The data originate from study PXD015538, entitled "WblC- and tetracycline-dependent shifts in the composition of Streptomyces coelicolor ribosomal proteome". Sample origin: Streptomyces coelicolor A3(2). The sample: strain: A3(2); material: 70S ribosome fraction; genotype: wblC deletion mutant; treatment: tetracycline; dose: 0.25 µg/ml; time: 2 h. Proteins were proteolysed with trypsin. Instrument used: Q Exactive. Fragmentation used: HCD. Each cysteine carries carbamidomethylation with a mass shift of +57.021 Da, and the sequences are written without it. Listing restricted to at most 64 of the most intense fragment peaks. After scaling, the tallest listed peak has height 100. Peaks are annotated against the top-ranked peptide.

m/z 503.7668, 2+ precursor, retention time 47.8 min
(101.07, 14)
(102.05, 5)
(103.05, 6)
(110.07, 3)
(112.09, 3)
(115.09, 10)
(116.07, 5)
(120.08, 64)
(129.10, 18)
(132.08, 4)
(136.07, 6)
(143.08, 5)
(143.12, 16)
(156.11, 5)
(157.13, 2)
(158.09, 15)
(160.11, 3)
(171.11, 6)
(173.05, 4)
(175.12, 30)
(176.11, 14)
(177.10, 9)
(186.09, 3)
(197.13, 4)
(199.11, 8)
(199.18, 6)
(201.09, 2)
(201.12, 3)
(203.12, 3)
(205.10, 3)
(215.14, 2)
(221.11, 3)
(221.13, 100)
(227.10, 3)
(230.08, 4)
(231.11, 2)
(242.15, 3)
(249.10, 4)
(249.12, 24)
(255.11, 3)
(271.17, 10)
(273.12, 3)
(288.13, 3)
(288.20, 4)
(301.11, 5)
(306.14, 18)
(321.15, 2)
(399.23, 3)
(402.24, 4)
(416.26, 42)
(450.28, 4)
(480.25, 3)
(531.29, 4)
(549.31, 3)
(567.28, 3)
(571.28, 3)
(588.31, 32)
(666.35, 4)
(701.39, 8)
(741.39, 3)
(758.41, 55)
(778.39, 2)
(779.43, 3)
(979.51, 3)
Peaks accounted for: [(175.12, "y1"), (288.20, "y2"), (416.26, "y4"), (531.29, "y5"), (588.31, "y6"), (701.39, "y7"), (758.41, "y8"), (249.12, "b2"), (306.14, "b3"), (158.09, "y1-NH3"), (271.17, "y2-NH3"), (399.23, "y4-NH3"), (571.28, "y6-NH3"), (741.39, "y8-NH3"), (231.11, "b2-H2O"), (288.13, "b3-H2O"), (221.13, "a2"), (143.12, "int GI-CO"), (171.11, "int GI"), (173.05, "int GD"), (177.10, "int FG-CO"), (205.10, "int FG"), (230.08, "int GDG"), (242.15, "int GAL"), (301.11, "int GDGA"), (112.09, "imm. R-NH3"), (120.08, "imm. F")]
Candidate: TFGIGDGALR 0.99
Modified residues: none
Theoretical neutral mass: 1005.5243 Da
Precursor error: -5.3 ppm
Intensity explained: 72%
Bonds covered: 7 of 9
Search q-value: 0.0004
Order taken from the database: T1-F2, G7-A8